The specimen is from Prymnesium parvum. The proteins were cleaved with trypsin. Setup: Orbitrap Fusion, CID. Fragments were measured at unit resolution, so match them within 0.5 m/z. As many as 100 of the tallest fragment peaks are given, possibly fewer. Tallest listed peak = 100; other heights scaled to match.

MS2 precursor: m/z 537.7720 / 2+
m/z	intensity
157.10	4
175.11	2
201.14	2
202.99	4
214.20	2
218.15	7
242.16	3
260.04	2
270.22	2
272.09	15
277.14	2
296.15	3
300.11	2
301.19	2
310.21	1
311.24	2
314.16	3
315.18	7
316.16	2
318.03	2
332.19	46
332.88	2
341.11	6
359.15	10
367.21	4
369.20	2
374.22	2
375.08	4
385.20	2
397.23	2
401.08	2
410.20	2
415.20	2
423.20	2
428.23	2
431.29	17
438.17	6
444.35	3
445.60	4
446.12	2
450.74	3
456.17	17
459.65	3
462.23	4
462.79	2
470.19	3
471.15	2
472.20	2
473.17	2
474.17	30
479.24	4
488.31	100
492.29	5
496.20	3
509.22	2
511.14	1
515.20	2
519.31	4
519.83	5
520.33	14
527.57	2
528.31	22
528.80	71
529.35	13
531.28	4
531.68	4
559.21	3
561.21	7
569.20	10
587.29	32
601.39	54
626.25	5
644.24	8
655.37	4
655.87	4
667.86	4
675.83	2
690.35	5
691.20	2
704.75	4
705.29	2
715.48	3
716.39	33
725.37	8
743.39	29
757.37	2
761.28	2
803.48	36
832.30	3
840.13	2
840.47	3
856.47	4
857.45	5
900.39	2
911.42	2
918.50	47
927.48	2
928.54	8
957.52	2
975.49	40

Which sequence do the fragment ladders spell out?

With m/z 537.7720 and charge 2+, the precursor has a neutral mass of 1073.529 Da.

Here is the y series, read from the C-terminus and starting from water plus a proton (19.018):
y2 218.15: +199.13 = a gap that fits A + K/Q (order open)
y3 332.19: +114.04 = N
y4 431.29: +99.10 = V
y5 488.31: +57.02 = G
y6 601.39: +113.08 = L/I
y7 716.39: +115.00 = D
y8 803.48: +87.09 = S
y9 918.50: +115.02 = D
y10 975.49: +56.99 = G
What is left from the last y ion to MH+: 99.05 = V

b series | from N-terminus | start H+ (1.007):
b(n) 157.10: +156.09 = a gap that fits R, or G + V (order open)
b(n) 272.09: +114.99 = D
b(n) 359.15: +87.06 = S
b(n) 474.17: +115.02 = D
b(n) 587.29: +113.12 = L/I
b(n) 644.24: +56.95 = G
b(n) 743.39: +99.15 = V
b(n) 857.45: +114.06 = N
b(n) 928.54: +71.09 = A
Gap from the last b ion to MH+ - H2O: 127.99 = K/Q

Matched peptide: VGDSDLGVNAK. Calculated mass: 1073.535 Da. The ladders do not distinguish L from I or K from Q.

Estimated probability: 0.99
Fragment annotation: y2 at 218.15 | y3 at 332.19 | y4 at 431.29 | y5 at 488.31 | y6 at 601.39 | y7 at 716.39 | y8 at 803.48 | y9 at 918.50 | y10 at 975.49 | b2 at 157.10 | b3 at 272.09 | b4 at 359.15 | b5 at 474.17 | b6 at 587.29 | b7 at 644.24 | b8 at 743.39 | b9 at 857.45 | b10 at 928.54 | y2-NH3 at 201.14 | y3-H2O at 314.16 | y3-NH3 at 315.18 | y10-H2O at 957.52 | b4-H2O at 341.11 | b5-H2O at 456.17 | b6-H2O at 569.20 | b7-H2O at 626.25 | b8-H2O at 725.37 | b9-NH3 at 840.47 | parent-H2O^2 at 528.80